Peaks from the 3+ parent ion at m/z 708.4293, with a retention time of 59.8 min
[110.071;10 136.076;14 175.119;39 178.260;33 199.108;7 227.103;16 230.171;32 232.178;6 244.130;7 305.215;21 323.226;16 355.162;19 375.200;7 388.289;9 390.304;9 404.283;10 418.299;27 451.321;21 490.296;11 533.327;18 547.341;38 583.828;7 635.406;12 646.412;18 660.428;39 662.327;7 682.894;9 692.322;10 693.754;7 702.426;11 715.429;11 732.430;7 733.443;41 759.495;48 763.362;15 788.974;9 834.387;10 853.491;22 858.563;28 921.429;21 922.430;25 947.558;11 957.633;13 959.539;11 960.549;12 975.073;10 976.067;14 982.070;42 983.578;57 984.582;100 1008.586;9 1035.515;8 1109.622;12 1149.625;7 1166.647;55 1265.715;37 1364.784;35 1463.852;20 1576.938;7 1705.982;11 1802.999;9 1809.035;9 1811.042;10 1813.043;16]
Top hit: (+304.21)-IEIVVVGTGNK(+304.21)TER
Assignment confidence: confident, 99%
Modifications: a TMTpro tag on the N-terminus and a TMTpro tag on K11
Molecular formula: C81[13C]14H165N21[15N]4O28
Error: +2.5 ppm
Assignments: [(175.119, "y1"), (1008.586, "y6"), (1109.622, "y7"), (1166.647, "y8"), (583.828, "y8 2+"), (1265.715, "y9"), (1364.784, "y10"), (682.894, "y10 2+"), (1463.852, "y11"), (732.430, "y11 2+"), (1576.938, "y12"), (788.974, "y12 2+"), (1705.982, "y13"), (853.491, "y13 2+"), (418.299, "b1"), (547.341, "b2"), (660.428, "b3"), (759.495, "b4"), (858.563, "b5"), (957.633, "b6"), (1149.625, "y8-NH3"), (390.304, "a1"), (702.426, "precursor-H2O 3+"), (305.215, "intact tag")]
Probable co-eluting peptide: (+304.21)-VEISPEQLSAASTEAER (3+), giving y3 375.200, b2 533.327, b3 646.412, y6 692.322, b4 733.443, y7 763.362, y9 921.429, b6 959.539

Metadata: The sample material stems from Mus musculus. Conditions of this sample: material: heart. Proteins were proteolysed with trypsin. Mass spectrometer: Orbitrap Fusion Lumos. Fragmentation method: HCD.